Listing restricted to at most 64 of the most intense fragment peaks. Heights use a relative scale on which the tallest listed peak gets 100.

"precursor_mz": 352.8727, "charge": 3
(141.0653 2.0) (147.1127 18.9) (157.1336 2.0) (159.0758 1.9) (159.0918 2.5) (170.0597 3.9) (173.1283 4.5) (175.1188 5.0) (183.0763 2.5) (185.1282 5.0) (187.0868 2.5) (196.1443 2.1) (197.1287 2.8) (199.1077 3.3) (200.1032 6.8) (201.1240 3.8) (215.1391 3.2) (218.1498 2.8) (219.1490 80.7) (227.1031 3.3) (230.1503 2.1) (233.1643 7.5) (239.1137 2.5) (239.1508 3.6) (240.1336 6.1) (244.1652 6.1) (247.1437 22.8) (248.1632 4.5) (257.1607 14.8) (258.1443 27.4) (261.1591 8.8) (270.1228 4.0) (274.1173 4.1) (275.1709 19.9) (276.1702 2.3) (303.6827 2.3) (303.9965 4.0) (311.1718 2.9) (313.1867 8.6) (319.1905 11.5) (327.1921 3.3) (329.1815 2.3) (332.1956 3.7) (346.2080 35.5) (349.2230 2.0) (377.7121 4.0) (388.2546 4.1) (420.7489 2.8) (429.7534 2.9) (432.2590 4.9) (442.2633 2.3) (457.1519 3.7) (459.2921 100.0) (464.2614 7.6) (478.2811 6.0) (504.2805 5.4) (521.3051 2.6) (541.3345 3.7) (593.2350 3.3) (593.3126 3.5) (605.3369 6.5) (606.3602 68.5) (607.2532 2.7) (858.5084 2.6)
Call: TPEELRAIK (good)
Mods: none; Calculated monoisotopic mass: 1055.5975 Da; Cleavages seen: 3 of 8; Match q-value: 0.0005; Measured neutral mass: 1055.596 Da; Residues the ladder does not order: E3-I8
Peak assignments:
y1: 147.1127
y7: 858.5084
y7++: 429.7534
y8++: 478.2811
y8+++: 319.1905
b2: 199.1077
y7-H2O++: 420.7489

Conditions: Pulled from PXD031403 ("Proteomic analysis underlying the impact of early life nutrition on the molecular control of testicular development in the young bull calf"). This sample is of Bos taurus origin. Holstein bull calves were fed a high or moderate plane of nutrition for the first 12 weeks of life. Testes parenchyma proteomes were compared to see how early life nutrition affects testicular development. Recorded for this sample: material: testes parenchyma. Proteolysis was carried out with trypsin. The measurements used Q Exactive as the mass spectrometer and HCD for fragmentation.